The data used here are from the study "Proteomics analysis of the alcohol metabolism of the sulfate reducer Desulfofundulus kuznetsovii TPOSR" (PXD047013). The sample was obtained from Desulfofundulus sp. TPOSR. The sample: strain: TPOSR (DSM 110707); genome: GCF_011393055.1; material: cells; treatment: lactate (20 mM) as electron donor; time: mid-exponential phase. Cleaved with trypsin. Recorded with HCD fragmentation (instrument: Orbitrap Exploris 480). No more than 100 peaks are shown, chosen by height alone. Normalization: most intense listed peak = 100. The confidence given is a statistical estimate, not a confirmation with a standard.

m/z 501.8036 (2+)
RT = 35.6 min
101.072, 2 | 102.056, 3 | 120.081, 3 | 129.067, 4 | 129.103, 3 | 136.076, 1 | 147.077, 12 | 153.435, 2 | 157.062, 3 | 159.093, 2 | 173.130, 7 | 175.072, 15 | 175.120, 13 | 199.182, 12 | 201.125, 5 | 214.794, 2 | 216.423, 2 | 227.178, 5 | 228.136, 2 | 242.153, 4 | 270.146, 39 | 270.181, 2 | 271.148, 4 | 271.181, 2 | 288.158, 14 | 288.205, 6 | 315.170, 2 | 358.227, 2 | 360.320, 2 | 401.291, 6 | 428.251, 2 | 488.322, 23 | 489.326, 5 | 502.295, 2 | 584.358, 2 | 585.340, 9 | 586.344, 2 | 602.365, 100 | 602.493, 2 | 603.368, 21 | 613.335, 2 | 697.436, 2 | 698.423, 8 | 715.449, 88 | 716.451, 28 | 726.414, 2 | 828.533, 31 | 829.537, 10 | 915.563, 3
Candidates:
* SSLLNSLLR: 0.99
Chemical formula: C43H79N13O14 | Bond coverage: 8 of 8 | Source protein: tRNA modification GTPase MnmE (mnmE, A0A1M6D2D5) | Location: 236-244 | Observed mass: 1001.593 Da | Stretches of unproven order: none
Fragment matches: 147.077 (a2), 157.062 (b2-H2O), 173.130 (SL-CO internal), 175.072 (b2), 175.120 (y1), 199.182 (LL-CO internal), 201.125 (SL internal), 227.178 (LL internal), 228.136 (LN internal), 270.146 (b3-H2O), 271.148 (b3-H2O iso1), 271.181 (y2-NH3), 288.158 (b3), 288.205 (y2), 315.170 (LNS internal), 358.227 (y6(2+)), 401.291 (y3), 428.251 (SLLN internal), 488.322 (y4), 489.326 (y4 iso1), 584.358 (y5-H2O), 585.340 (y5-NH3), 586.344 (y5-NH3 iso1), 602.365 (y5), 603.368 (y5 iso1), 697.436 (y6-H2O), 698.423 (y6-NH3), 715.449 (y6), 716.451 (y6 iso1), 828.533 (y7), 829.537 (y7 iso1), 915.563 (y8)